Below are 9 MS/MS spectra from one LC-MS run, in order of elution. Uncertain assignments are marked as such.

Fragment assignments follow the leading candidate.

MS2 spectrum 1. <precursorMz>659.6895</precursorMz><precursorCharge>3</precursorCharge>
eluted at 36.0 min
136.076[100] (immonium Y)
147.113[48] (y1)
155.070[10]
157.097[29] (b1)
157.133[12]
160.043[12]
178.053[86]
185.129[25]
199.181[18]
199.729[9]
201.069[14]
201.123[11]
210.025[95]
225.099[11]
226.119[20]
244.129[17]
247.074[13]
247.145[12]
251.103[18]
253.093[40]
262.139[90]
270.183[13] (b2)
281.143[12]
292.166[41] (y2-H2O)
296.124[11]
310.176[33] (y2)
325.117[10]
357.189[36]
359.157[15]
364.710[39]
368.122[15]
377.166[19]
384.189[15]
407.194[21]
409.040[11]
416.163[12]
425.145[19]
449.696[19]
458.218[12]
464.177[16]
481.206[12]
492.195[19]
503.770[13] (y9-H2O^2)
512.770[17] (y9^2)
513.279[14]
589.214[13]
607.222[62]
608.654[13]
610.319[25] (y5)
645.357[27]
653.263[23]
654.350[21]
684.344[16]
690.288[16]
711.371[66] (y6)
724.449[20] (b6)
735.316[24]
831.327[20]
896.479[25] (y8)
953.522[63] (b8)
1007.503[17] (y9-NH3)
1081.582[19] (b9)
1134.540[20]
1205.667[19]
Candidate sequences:
* [Carbamyl]-LLLRGQNDQGKTATQYK [very likely]
Monoisotopic mass: 1976.0439 Da; Explained intensity: 32%; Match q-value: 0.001

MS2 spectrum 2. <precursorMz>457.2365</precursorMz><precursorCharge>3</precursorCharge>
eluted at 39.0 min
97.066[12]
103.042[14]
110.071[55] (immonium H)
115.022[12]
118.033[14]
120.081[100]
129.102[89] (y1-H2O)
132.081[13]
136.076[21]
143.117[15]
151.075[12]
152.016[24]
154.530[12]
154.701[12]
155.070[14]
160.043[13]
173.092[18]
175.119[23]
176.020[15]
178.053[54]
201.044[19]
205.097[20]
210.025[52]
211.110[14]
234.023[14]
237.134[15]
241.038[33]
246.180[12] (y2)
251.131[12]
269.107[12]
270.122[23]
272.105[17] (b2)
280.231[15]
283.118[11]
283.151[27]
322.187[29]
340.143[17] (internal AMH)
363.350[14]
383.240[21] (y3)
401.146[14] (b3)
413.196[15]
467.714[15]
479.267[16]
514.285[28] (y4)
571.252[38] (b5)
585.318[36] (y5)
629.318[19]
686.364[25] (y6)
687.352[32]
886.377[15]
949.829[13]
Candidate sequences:
* C[Pyro-carbamidomethyl]KELGITAMHVK [likely]

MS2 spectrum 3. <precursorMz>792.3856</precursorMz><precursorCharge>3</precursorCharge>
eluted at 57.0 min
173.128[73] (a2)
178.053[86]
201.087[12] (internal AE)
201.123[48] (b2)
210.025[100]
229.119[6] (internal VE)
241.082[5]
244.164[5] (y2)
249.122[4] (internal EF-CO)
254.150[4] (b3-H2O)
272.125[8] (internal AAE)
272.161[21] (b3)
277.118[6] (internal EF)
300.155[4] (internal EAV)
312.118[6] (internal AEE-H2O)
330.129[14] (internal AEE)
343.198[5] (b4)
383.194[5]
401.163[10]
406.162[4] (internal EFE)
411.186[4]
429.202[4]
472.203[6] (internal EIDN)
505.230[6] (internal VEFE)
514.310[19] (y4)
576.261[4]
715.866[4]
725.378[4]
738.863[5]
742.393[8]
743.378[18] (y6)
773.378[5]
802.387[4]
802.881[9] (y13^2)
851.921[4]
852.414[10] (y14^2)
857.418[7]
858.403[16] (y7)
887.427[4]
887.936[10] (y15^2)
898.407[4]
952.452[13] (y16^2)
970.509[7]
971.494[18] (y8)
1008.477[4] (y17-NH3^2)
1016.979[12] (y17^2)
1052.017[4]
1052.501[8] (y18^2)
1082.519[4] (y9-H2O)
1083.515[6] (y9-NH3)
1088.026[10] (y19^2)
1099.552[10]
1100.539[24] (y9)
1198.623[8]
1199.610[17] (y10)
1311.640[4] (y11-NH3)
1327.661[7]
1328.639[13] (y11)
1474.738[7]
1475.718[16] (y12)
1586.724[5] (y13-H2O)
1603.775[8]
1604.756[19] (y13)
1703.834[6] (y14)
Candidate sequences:
* SLAAEEAVEFEVEIDNN[Deamidated]NRPK [very likely]
* SLAAEEAVEFEVEIDN[Deamidated]NNRPK [long shot]
Localization is not certain.
Monoisotopic mass: 2374.1288 Da; Explained intensity: 61%; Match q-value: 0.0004

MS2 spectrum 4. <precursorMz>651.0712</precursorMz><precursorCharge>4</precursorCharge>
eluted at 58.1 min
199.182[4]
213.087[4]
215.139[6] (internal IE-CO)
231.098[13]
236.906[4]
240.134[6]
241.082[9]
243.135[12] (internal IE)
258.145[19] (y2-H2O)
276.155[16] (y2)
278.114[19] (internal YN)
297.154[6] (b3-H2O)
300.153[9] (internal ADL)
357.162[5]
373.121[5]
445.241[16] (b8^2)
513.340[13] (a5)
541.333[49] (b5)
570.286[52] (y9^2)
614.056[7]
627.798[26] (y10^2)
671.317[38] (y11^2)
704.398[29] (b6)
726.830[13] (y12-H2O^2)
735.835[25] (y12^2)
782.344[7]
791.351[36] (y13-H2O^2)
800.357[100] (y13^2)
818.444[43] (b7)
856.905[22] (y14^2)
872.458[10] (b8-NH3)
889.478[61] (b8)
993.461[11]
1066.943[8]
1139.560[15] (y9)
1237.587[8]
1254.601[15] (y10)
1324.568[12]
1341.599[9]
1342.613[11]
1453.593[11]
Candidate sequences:
* KADLLYNAIEESN[Deamidated]GFFRC[Carbamidomethyl]PVEK [very likely]
Monoisotopic mass: 2600.2581 Da; Explained intensity: 83%; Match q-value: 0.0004

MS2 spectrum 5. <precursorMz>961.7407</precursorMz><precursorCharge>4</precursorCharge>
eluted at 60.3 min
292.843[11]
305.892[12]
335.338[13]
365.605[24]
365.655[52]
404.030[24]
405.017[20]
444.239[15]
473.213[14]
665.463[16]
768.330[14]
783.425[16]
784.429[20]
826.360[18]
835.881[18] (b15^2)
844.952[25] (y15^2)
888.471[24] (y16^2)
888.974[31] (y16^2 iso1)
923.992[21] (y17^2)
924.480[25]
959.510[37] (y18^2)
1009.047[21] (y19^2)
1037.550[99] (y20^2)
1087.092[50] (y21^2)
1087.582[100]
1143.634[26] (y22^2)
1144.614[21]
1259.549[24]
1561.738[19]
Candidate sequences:
* AALEC[Carbamidomethyl]C[Carbamidomethyl]HKGWGTSVIVGVAASGQEISTRPFQLVTGR at M+1 [toss-up]

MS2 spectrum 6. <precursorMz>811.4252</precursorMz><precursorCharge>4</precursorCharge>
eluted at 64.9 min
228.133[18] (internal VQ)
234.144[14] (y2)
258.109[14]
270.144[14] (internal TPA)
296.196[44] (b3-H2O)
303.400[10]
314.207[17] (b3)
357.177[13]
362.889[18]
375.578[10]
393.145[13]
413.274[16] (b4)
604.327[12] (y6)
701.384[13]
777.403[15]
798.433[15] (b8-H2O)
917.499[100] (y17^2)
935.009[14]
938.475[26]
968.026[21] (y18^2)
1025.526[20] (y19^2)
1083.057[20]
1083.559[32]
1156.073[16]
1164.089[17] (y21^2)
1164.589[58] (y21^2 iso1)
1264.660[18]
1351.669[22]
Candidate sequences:
* VTIVQSSTVYNDTPATIDKAEKYIVEAASK at M+1 [toss-up]
* VTIVQSSTVYN[Deamidated]DTPATIDKAEKYIVEAASK [toss-up]
Deamidation and a 13C precursor both add about 1 Da.

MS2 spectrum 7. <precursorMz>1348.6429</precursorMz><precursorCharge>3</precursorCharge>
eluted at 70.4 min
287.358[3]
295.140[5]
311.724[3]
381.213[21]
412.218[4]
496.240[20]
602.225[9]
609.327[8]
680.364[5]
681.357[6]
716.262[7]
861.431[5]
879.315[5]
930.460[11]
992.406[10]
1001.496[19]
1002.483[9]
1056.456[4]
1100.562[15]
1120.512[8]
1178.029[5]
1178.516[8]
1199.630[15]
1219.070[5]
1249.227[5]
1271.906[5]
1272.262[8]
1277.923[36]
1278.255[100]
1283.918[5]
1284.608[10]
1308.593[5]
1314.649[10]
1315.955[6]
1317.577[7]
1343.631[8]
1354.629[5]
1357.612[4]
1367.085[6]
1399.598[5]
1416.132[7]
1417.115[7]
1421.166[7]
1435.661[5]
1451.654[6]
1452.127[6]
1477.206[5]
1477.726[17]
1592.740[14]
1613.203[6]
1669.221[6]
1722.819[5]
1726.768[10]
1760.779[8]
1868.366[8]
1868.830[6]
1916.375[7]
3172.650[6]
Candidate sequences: unknown

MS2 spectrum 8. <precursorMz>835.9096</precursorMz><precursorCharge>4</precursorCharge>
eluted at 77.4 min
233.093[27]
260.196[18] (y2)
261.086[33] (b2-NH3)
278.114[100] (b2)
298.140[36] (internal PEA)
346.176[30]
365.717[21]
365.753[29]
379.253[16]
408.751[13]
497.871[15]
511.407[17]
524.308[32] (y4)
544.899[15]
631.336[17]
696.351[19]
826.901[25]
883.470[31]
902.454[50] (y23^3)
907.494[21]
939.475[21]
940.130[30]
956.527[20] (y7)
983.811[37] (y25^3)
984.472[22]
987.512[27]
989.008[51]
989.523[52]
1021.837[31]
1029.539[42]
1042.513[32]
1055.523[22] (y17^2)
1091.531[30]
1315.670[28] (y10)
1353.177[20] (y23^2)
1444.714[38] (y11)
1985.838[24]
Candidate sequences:
* YNIDEPEAVKAAEEAHKEMLDWFVTYIK at M+1 [very likely]
Monoisotopic mass: 3338.6169 Da; Explained intensity: 40%; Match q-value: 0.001

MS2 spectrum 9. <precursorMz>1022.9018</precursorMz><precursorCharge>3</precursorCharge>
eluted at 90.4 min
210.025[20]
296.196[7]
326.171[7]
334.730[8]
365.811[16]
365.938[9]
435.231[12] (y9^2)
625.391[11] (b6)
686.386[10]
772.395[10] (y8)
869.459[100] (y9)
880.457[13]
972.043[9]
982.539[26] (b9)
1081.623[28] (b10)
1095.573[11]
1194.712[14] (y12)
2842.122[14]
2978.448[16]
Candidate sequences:
* LVAEVLLDEVAEKSFDLIVLPGGLNGAQR at M+1 [toss-up]

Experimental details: The sample was prepared from Arabidopsis thaliana. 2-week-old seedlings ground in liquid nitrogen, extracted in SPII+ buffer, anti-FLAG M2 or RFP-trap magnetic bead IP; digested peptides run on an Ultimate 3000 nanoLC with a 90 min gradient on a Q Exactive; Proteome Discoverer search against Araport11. Recorded for this sample: strain: Col-0; material: seedlings; time: 2 weeks old. The protease used was trypsin. Recorded with HCD fragmentation (instrument: Q Exactive).